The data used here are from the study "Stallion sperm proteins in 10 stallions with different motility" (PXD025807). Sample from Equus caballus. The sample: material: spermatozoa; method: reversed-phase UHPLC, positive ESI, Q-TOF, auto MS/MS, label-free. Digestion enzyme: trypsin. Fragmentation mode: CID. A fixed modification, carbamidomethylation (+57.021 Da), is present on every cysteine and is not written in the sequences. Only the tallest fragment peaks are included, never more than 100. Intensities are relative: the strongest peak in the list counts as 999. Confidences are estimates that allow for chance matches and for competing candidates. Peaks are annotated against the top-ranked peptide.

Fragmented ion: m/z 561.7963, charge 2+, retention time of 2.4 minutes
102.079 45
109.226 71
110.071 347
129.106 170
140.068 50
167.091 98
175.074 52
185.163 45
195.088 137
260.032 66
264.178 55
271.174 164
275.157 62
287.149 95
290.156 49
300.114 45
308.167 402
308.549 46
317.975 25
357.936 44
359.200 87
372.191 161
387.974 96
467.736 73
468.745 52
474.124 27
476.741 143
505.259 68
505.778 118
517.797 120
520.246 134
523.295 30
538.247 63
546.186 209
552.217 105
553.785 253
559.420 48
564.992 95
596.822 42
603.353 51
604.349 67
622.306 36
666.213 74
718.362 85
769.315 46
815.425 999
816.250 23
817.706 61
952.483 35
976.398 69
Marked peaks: 110.071 = imm(H), 167.091 = int. GH-CO, 195.088 = int. GH, 290.156 = b3-H2O, 308.167 = b3, 372.191 = y3-NH3, 467.736 = y8-H2O++, 476.741 = y8++, 505.259 = y9++, 520.246 = b5, 603.353 = y5, 718.362 = y6, 815.425 = y7, 952.483 = y8
Potential peptides: {"LGHPDTLNQK": 0.90}
Molecular formula: C48H79N15O16
Precursor mass error: -4.3 ppm
Bonds covered: 5 of 9